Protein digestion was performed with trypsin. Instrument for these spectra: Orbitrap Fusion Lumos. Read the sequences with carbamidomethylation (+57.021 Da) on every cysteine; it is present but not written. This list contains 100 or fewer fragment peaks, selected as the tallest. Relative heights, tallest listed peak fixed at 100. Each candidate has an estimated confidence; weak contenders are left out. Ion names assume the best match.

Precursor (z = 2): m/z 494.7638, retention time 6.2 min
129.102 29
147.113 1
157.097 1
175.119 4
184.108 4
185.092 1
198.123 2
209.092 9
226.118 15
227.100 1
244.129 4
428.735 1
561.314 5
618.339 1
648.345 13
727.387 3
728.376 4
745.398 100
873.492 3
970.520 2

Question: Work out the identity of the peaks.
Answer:
  157.097 internal-PS-CO
  175.119 y1
  185.092 internal-PS
  226.118 b2-H2O
  227.100 b2-NH3
  244.129 b2
  428.735 y7-NH3++
  561.314 y4
  648.345 y5
  727.387 y6-H2O
  728.376 y6-NH3
  745.398 y6
  873.492 y7

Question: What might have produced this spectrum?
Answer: DKPSSWLR (secure)

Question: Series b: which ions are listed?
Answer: b2.